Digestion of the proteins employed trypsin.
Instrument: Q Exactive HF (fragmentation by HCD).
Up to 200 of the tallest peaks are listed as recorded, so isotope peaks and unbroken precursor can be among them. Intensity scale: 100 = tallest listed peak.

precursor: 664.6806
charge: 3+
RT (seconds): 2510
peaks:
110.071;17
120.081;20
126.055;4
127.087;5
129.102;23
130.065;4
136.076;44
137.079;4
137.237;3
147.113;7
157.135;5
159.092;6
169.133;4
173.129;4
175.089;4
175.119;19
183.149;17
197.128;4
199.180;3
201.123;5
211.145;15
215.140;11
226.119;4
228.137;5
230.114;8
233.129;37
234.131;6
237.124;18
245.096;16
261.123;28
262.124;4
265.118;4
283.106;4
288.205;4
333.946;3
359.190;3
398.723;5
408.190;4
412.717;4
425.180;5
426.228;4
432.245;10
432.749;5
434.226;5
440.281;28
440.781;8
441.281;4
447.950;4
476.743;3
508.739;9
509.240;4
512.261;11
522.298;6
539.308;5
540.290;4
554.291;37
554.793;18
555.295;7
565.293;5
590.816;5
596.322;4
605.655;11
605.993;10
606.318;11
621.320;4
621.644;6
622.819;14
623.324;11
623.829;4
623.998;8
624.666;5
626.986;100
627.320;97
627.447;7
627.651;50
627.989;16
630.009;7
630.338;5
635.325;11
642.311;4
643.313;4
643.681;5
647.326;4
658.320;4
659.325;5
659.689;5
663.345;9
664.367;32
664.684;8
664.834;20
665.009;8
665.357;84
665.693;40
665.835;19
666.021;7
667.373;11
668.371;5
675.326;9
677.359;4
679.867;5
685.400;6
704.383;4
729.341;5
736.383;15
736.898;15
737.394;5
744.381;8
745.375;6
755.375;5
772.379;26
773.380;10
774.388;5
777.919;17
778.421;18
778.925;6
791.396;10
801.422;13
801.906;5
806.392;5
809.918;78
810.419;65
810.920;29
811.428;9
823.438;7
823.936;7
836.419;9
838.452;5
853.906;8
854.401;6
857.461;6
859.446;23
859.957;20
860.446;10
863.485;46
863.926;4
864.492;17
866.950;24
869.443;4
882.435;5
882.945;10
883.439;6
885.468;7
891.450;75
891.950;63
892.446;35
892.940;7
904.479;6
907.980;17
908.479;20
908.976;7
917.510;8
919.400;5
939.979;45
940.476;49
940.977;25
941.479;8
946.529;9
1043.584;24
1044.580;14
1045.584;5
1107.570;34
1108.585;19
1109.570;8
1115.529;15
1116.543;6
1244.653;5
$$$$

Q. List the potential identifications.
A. IPYFNIHPM[+15.9949]PVQLNHR - very strong

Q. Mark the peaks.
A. y1+ +R at 175.119, y3+ +NH at 426.228, y4+ +L at 539.308, y5+ +Q at 667.373, y7+ +PV at 863.485, y7++ at 432.245, y9+ +PM[+15.9949] at 1107.570, y9++ at 554.291, y10++ +H at 622.819, y12++ +NI at 736.383, y13++ +F at 809.918, y14++ +Y at 891.450, y15++ +P at 939.979, y15+++ at 626.986, b2+ +IP at 211.145, b5+ +YFN at 635.325, b7+ +IH at 885.468, y8-CH4SO+ at 946.529, y12-CH4SO++ at 704.383, y13-CH4SO++ at 777.919, y14-CH4SO++ at 859.446, y14-NH3++ at 882.945, y15-CH4SO++ at 907.980, b7-H2O++ at 434.226, a2+ at 183.149, p+++ at 664.684, internal PV-CO at 169.133, internal PV at 197.128, internal NI at 228.137, internal PY-CO at 233.129, internal PM[+15.9949] at 245.096, internal PY at 261.123, internal PYF at 408.190, internal YFN at 425.180, internal FNIH at 512.261, internal PYFNIH at 772.379, imm H at 110.071, imm F at 120.081, imm Y at 136.076, imm Y isotope at 137.079, internal PY-CO isotope at 234.131, internal PY isotope at 262.124, y7++ isotope at 432.749, y9++ isotope at 554.793, y9++ 2nd isotope at 555.295, y10++ isotope at 623.324, y10++ 2nd isotope at 623.829, y15+++ isotope at 627.320, y15+++ 2nd isotope at 627.651, y15+++ 3rd isotope at 627.989, y5+ isotope at 668.371, internal PYFNIH isotope at 773.380, internal PYFNIH 2nd isotope at 774.388, y13-CH4SO++ isotope at 778.421, y13-CH4SO++ 2nd isotope at 778.925, y13++ isotope at 810.419, y13++ 2nd isotope at 810.920, y13++ 3rd isotope at 811.428, y7+ isotope at 864.492, y14-NH3++ isotope at 883.439, y14++ isotope at 891.950, y14++ 2nd isotope at 892.446, y14++ 3rd isotope at 892.940, y15-CH4SO++ isotope at 908.479, y15-CH4SO++ 2nd isotope at 908.976, y15++ isotope at 940.476, y15++ 2nd isotope at 940.977, y15++ 3rd isotope at 941.479